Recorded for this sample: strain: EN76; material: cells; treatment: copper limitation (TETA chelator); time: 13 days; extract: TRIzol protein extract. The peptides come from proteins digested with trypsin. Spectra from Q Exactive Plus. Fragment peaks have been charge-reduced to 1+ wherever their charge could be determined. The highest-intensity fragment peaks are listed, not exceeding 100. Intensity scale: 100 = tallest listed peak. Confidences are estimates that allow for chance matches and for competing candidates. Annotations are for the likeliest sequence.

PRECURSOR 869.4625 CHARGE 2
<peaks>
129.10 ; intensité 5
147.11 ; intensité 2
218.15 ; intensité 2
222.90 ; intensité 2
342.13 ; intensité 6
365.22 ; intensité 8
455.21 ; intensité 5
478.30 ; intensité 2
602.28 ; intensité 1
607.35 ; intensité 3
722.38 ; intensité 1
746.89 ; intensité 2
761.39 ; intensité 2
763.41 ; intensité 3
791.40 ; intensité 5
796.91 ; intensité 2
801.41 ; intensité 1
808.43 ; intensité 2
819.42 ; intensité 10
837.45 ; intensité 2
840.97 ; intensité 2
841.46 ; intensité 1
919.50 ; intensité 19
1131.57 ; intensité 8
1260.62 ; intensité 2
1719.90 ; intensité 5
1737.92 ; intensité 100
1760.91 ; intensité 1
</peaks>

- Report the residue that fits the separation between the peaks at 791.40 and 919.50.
  Measured gap 128.10 versus residue mass 128.09: a match to lysine (K).

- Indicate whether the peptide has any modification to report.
  None.

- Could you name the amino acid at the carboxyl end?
  Lysine [K].

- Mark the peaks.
  147.11 -> y1; 218.15 -> y2; 365.22 -> y3; 478.30 -> y4; 607.35 -> y5; 819.42 -> y7; 791.40 -> b7; 919.50 -> b8; 1131.57 -> b10; 1260.62 -> b11; 129.10 -> y1-H2O; 801.41 -> y7-H2O; 763.41 -> a7; 1737.92 -> precursor; 342.13 -> internal PDE; 455.21 -> internal PDEL; 602.28 -> internal PDELF

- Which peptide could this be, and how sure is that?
  1. RFETGSLKPDELFAK (very strong)

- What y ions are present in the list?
  y1, y2, y3, y4, y5 and y7.

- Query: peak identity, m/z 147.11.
  The m/z 147.11 peak is y1, meaning the last residue (K), charge 1+.